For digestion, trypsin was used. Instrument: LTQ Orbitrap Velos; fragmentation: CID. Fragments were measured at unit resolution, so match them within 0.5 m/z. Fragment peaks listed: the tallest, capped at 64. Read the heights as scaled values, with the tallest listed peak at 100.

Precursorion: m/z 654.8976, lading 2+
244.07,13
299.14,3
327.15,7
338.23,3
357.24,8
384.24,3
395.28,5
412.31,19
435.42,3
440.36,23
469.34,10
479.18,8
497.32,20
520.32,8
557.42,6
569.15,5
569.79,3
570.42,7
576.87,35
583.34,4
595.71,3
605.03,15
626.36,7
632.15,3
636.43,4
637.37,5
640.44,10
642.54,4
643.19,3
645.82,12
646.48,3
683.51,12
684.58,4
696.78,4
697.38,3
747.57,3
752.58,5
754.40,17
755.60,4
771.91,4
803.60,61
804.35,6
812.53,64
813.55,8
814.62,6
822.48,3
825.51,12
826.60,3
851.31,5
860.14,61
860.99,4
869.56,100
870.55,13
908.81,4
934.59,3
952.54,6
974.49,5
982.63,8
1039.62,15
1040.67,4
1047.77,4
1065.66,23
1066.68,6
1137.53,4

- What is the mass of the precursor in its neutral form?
  Multiplying (m/z − 1.00728) by 2 gives a neutral mass of 1307.781 Da.

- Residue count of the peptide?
  14 residues in total.

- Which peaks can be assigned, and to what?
  y2 at 244.07 | y3 at 357.24 | y5 at 557.42 | y8 at 812.53 | y9 at 869.56 | y9 2+ at 435.42 | y10 at 982.63 | y11 at 1039.62 | y11 2+ at 520.32 | y12 2+ at 576.87 | b4 at 327.15 | b5 at 440.36 | b6 at 497.32 | b9 at 752.58 | b11 at 952.54 | b12 at 1065.66 | y7-H2O at 697.38 | b11-H2O at 934.59 | a4 at 299.14 | a5 at 412.31 | a6 at 469.34 | prec-H2O 2+ at 645.82 | y8 isotope at 813.55 | y9 isotope at 870.55 | y11 isotope at 1040.67 | b12 isotope at 1066.68

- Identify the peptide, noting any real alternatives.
  GVLGLGPSASILPK [99%]

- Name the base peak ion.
  The ion observed at m/z 869.56 is y9. It represents the last 9 residues (GPSASILPK), charge 1+.

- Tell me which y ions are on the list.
  y2, y3, y5, y8, y9, y10, y11 and y12.